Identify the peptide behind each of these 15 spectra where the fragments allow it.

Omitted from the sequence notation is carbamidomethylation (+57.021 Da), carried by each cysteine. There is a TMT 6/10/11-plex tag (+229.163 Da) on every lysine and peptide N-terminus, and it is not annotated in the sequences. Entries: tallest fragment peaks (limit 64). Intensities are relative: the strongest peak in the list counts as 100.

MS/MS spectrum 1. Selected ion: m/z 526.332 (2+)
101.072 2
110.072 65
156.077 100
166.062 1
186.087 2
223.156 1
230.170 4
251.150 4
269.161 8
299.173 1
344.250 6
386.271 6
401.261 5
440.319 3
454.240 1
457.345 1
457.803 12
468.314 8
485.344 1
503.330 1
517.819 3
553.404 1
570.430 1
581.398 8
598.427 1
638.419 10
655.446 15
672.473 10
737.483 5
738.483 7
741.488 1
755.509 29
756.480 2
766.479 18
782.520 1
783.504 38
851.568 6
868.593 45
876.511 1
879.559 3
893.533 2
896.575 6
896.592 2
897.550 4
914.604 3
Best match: RVLGQLH
Estimated confidence: firm
Molecular formula: C44[13C]4H83N14[15N]O11
Cleavage: one end was not made by the enzyme
Residues whose order the peaks leave open: none
Fragment matches: 101.072 is imm Q; 110.072 is imm H; 156.077 is y1; 186.087 is internal GQ; 230.170 is intact tag; 251.150 is y2-H2O; 269.161 is y2; 299.173 is internal LGQ; 386.271 is b1; 454.240 is y4; 457.345 is a2; 468.314 is b2-NH3; 485.344 is b2; 517.819 is parent-NH3++; 570.430 is a3; 581.398 is b3-NH3; 598.427 is b3; 638.419 is b4-NH3; 655.446 is b4; 755.509 is a5; 766.479 is b5-NH3; 783.504 is b5; 868.593 is a6; 879.559 is b6-NH3; 896.592 is b6

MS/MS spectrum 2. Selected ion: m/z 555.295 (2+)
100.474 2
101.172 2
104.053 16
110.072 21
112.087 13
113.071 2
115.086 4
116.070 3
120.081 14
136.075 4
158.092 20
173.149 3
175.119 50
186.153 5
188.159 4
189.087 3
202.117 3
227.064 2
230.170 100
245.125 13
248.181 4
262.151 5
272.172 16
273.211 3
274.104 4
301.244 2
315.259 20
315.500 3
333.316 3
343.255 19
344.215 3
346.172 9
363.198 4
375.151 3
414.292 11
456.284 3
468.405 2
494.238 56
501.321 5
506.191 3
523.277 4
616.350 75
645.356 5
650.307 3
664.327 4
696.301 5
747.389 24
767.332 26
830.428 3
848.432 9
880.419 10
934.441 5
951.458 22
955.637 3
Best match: IASDMTSR
Estimated confidence: firm
Molecular formula: C42[13C]4H81N12[15N]O16S
Cleavage: one end was not made by the enzyme
Residues whose order the peaks leave open: none
Fragment matches: 104.053 is imm M; 112.087 is imm R-NH3; 158.092 is y1-NH3; 175.119 is y1; 189.087 is internal TS; 230.170 is intact tag; 245.125 is y2-NH3; 262.151 is y2; 274.104 is internal ASD; 315.259 is a1; 343.255 is b1; 346.172 is y3-NH3; 363.198 is y3; 414.292 is b2; 494.238 is y4; 501.321 is b3; 616.350 is b4; 696.301 is y6; 747.389 is b5; 767.332 is y7; 830.428 is b6-H2O; 848.432 is b6

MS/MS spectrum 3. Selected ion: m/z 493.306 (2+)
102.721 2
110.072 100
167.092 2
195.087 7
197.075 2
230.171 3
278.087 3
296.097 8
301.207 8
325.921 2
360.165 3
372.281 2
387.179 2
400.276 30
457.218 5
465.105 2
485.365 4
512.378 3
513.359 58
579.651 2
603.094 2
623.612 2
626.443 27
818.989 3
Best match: AVIIHGF
Estimated confidence: fair
Fragment matches: 110.072 is imm H; 167.092 is internal HG-CO; 195.087 is internal HG; 230.171 is intact tag; 301.207 is b1; 360.165 is y3; 372.281 is a2; 400.276 is b2; 485.365 is a3; 513.359 is b3; 626.443 is b4

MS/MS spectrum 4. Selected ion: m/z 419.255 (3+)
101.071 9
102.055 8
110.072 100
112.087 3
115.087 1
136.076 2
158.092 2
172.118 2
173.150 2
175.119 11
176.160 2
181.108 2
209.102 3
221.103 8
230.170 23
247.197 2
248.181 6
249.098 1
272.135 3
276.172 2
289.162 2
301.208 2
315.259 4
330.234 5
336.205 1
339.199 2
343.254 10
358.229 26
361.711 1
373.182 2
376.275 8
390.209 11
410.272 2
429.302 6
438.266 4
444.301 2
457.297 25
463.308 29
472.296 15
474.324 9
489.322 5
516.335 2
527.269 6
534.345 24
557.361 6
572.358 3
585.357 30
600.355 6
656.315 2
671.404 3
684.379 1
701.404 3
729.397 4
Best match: QVQHASK
Estimated confidence: firm
Molecular formula: C49[13C]8H96N14[15N]2O15
Cleavage: one end was not made by the enzyme
Residues whose order the peaks leave open: none
Fragment matches: 101.071 is imm Q; 110.072 is imm H; 181.108 is internal HA-CO; 209.102 is internal HA; 230.170 is intact tag; 330.234 is a1; 336.205 is y4++; 358.229 is b1; 361.711 is b4++; 376.275 is y1; 429.302 is a2; 457.297 is b2; 463.308 is y2; 516.335 is y3-H2O; 534.345 is y3; 557.361 is a3; 585.357 is b3; 671.404 is y4

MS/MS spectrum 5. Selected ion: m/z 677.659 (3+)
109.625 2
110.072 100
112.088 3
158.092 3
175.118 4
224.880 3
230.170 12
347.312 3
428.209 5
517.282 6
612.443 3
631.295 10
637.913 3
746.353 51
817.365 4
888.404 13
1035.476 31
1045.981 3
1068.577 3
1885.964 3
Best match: ATDDNHIFAWGNGGNGR
Estimated confidence: good
Molecular formula: C84[13C]4H128N27[15N]O28
Protein: Serine/threonine-protein kinase Nek9 (NEK9, Q8TD19)
Cleavage: one end was not made by the enzyme
Residues whose order the peaks leave open: A1-D3, D4-N5, H6-I7, G11-G16
Fragment matches: 110.072 is imm H; 112.088 is imm R-NH3; 158.092 is y1-NH3; 175.118 is y1; 230.170 is intact tag; 517.282 is b3; 631.295 is y7; 746.353 is b5; 817.365 is y8; 888.404 is y9; 1035.476 is y10

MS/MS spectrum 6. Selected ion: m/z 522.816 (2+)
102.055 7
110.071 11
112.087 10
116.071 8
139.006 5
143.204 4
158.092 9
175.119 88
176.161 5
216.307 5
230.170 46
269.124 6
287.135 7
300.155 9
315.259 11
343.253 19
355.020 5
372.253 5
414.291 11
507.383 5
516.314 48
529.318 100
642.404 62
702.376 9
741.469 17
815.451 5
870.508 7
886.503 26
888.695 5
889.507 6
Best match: LADLVER
Estimated confidence: firm
Molecular formula: C43[13C]4H82N11[15N]O14
Cleavage: one end was not made by the enzyme
Residues whose order the peaks leave open: none
Fragment matches: 102.055 is imm E; 112.087 is imm R-NH3; 158.092 is y1-NH3; 175.119 is y1; 230.170 is intact tag; 287.135 is y2-NH3; 300.155 is internal ADL; 315.259 is a1; 343.253 is b1; 414.291 is b2; 516.314 is y4; 529.318 is b3; 642.404 is b4; 702.376 is y6; 741.469 is b5; 870.508 is b6

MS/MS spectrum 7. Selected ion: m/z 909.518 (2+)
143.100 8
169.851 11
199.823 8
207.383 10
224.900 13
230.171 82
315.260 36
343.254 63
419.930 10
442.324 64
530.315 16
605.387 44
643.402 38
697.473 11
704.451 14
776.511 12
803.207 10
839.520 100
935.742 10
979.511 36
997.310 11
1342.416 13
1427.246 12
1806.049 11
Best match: LVYVCDPVLGD(-18.01)K
Estimated confidence: good
Molecular formula: C78[13C]8H138N16[15N]2O22S
Protein: Pyridoxal kinase (PDXK, O00764)
Residues whose order the peaks leave open: C5-D6, P7-V8, G10-K12
Fragment matches: 230.171 is intact tag; 315.260 is a1; 343.254 is b1; 442.324 is b2; 530.315 is y3; 605.387 is b3; 643.402 is y4; 704.451 is b4; 839.520 is y6; 979.511 is b6

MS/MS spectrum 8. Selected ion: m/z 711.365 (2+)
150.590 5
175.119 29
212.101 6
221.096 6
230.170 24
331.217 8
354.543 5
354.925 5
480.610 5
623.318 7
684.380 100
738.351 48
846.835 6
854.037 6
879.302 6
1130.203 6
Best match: TYEDPNQAVR
Estimated confidence: fair
Fragment matches: 175.119 is y1; 212.101 is internal PN; 230.170 is intact tag; 331.217 is b1; 623.318 is b3; 684.380 is y6; 738.351 is b4

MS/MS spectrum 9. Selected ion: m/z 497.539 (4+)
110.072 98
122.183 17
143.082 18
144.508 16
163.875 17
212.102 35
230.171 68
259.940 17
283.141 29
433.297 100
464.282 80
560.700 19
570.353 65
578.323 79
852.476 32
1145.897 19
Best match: PHNILISMPNAHGK
Estimated confidence: fair
Fragment matches: 110.072 is imm H; 212.102 is internal PN; 230.171 is intact tag; 283.141 is internal PNA; 433.297 is y2; 464.282 is b2; 570.353 is y3; 578.323 is b3; 852.476 is y6

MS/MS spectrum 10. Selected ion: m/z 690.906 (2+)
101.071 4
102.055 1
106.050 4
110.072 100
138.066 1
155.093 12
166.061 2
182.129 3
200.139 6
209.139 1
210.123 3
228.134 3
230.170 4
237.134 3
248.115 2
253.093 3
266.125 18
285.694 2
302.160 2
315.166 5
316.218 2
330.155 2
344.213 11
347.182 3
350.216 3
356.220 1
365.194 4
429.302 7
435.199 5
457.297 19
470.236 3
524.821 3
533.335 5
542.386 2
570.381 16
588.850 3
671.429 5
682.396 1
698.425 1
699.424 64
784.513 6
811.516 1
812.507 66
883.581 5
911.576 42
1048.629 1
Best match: NIIELVHQVS
Estimated confidence: firm
Molecular formula: C59[13C]4H106N15[15N]O18
Protein: Tyrosine-protein kinase SYK (SYK, P43405)
Cleavage: one end was not made by the enzyme
Residues whose order the peaks leave open: none
Fragment matches: 101.071 is imm Q; 102.055 is imm E; 106.050 is y1; 110.072 is imm H; 200.139 is internal QV-CO; 209.139 is internal VH-CO; 228.134 is internal QV; 230.170 is intact tag; 237.134 is internal VH; 266.125 is internal HQ; 315.166 is y3-H2O; 316.218 is a1; 344.213 is b1; 350.216 is internal LVH; 356.220 is internal IIE; 365.194 is internal VHQ; 429.302 is a2; 457.297 is b2; 470.236 is y4; 524.821 is b7++; 542.386 is a3; 570.381 is b3; 588.850 is b8++; 671.429 is a4; 699.424 is b4; 784.513 is a5; 812.507 is b5; 883.581 is a6; 911.576 is b6; 1048.629 is b7

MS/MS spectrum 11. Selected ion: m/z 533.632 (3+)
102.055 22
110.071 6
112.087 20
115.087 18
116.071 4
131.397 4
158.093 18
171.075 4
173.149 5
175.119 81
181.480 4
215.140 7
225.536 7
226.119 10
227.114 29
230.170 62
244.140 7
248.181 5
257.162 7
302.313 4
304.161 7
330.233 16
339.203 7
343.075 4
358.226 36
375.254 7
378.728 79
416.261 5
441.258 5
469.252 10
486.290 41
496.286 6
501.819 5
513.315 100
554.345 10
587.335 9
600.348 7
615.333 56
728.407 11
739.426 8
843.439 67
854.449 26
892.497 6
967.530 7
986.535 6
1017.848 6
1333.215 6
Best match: QQELDSRPQLR
Estimated confidence: firm
Molecular formula: C64[13C]4H116N21[15N]O22
Protein: Isochorismatase domain-containing protein 2 (ISOC2, Q96AB3)
Cleavage: one end was not made by the enzyme
Residues whose order the peaks leave open: S6-R7, Q9-L10
Fragment matches: 102.055 is imm E; 112.087 is imm R-NH3; 158.093 is y1-NH3; 175.119 is y1; 226.119 is internal PQ; 230.170 is intact tag; 244.140 is internal SR; 257.162 is y4++; 330.233 is a1; 339.203 is internal PQL; 358.226 is b1; 378.728 is y6++; 416.261 is y3; 469.252 is b2-NH3; 486.290 is b2; 496.286 is y4-NH3; 513.315 is y4; 587.335 is a3; 615.333 is b3; 728.407 is b4; 739.426 is y6-NH3; 843.439 is b5; 854.449 is y7-NH3; 967.530 is y8-NH3

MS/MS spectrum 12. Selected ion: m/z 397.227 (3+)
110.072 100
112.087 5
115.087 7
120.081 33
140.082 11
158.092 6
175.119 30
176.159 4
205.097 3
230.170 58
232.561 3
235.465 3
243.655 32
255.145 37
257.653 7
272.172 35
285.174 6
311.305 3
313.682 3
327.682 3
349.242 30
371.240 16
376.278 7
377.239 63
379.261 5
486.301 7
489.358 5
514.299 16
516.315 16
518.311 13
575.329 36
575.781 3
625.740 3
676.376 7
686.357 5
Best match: FHTGFVPR
Estimated confidence: firm
Molecular formula: C54[13C]4H85N14[15N]O12
Protein: Cyclin-G-associated kinase (GAK, O14976)
Cleavage: one end was not made by the enzyme
Residues whose order the peaks leave open: none
Fragment matches: 110.072 is imm H; 112.087 is imm R-NH3; 120.081 is imm F; 158.092 is y1-NH3; 175.119 is y1; 205.097 is internal GF; 230.170 is intact tag; 255.145 is y2-NH3; 257.653 is b2++; 272.172 is y2; 327.682 is b4-H2O++; 349.242 is a1; 371.240 is y3; 377.239 is b1; 486.301 is a2; 514.299 is b2; 518.311 is y4; 575.329 is y5; 676.376 is y6

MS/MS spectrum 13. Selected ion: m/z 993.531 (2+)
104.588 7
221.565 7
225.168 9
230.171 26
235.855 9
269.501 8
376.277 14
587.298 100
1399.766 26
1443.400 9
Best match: QNDPPSLETGVQDK
Estimated confidence: tentative
Fragment matches: 230.171 is intact tag; 376.277 is y1; 587.298 is b3; 1399.766 is y11

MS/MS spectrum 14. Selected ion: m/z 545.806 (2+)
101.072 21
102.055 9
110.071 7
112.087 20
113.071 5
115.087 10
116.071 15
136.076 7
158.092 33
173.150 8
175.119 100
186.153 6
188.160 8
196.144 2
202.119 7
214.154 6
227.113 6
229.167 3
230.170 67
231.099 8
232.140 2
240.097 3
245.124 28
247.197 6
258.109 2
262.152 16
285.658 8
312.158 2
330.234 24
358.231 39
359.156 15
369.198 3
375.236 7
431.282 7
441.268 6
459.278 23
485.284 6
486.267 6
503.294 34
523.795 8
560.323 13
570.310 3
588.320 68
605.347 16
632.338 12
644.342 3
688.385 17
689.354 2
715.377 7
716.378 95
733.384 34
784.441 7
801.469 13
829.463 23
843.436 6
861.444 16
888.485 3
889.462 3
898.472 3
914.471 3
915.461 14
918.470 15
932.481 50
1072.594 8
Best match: QTEQLSR
Estimated confidence: firm
Molecular formula: C42[13C]4H80N13[15N]O16
Protein: Tyrosine-protein kinase Fer (FER, P16591)
Cleavage: one end was not made by the enzyme
Residues whose order the peaks leave open: none
Fragment matches: 101.072 is imm Q; 102.055 is imm E; 112.087 is imm R-NH3; 158.092 is y1-NH3; 175.119 is y1; 230.170 is intact tag; 231.099 is internal TE; 240.097 is internal EQ-H2O; 245.124 is y2-NH3; 258.109 is internal EQ; 262.152 is y2; 330.234 is a1; 358.231 is b1; 359.156 is internal TEQ; 375.236 is y3; 431.282 is a2; 441.268 is b2-H2O; 459.278 is b2; 485.284 is y4-H2O; 486.267 is y4-NH3; 503.294 is y4; 560.323 is a3; 570.310 is b3-H2O; 588.320 is b3; 632.338 is y5; 688.385 is a4; 715.377 is y6-H2O; 716.378 is b4; 733.384 is y6; 801.469 is a5; 829.463 is b5

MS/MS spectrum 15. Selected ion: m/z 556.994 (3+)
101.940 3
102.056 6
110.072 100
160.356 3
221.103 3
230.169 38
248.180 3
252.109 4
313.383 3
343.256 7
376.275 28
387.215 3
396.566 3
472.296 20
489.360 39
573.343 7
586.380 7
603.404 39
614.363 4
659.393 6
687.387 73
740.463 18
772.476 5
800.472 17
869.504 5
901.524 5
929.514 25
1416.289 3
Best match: LETNIEHNLK
Estimated confidence: firm
Molecular formula: C68[13C]8H127N17[15N]2O22
Protein: STE20-like serine/threonine-protein kinase (SLK, Q9H2G2)
Cleavage: one end was not made by the enzyme
Residues whose order the peaks leave open: none
Fragment matches: 102.056 is imm E; 110.072 is imm H; 230.169 is intact tag; 252.109 is internal HN; 343.256 is b1; 376.275 is y1; 472.296 is b2; 489.360 is y2; 573.343 is b3; 586.380 is y3-NH3; 603.404 is y3; 659.393 is a4; 687.387 is b4; 740.463 is y4; 772.476 is a5; 800.472 is b5; 869.504 is y5; 901.524 is a6; 929.514 is b6

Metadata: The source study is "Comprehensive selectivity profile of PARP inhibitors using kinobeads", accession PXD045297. Sample origin: Homo sapiens. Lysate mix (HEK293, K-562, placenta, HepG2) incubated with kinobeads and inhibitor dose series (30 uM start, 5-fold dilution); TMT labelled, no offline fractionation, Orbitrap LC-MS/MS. Digestion enzyme: trypsin.